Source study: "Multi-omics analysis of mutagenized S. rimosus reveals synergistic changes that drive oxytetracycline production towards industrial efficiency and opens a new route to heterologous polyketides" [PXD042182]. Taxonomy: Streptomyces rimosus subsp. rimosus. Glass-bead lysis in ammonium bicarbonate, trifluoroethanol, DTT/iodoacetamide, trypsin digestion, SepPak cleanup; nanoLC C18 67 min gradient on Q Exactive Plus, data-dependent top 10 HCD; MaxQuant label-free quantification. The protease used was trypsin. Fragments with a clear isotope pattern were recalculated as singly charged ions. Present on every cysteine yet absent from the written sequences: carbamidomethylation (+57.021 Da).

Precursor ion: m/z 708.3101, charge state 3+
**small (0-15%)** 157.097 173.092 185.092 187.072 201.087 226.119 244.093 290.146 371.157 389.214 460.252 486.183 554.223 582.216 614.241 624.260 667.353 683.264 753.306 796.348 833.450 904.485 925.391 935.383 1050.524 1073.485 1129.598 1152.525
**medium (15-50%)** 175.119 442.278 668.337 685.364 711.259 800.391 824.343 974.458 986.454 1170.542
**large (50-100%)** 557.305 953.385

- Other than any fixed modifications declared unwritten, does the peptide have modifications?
  The answer is no.

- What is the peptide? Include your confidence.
  AEEDHELEPSGEDQPAVDR (confidence 99%)

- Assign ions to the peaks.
  internal PS-CO = 157.10 | a2+ = 173.09 | y1+ = 175.12 | internal PS = 185.09 | internal GE = 187.07 | b2+ = 201.09 | internal QP = 226.12 | internal DQ = 244.09 | y2+ = 290.15 | internal EPSG = 371.16 | y3+ = 389.21 | y4+ = 460.25 | internal PSGED = 486.18 | a5+ = 554.22 | y5+ = 557.31 | b5+ = 582.22 | internal PSGEDQ = 614.24 | y6-H2O+ = 667.35 | y6-NH3+ = 668.34 | a6+ = 683.26 | y6+ = 685.36 | b6+ = 711.26 | a7+ = 796.35 | y7+ = 800.39 | b7+ = 824.34 | a8+ = 925.39 | b8-H2O+ = 935.38 | b8+ = 953.39 | y9+ = 986.45 | y10+ = 1073.49 | y11-H2O+ = 1152.53 | y11+ = 1170.54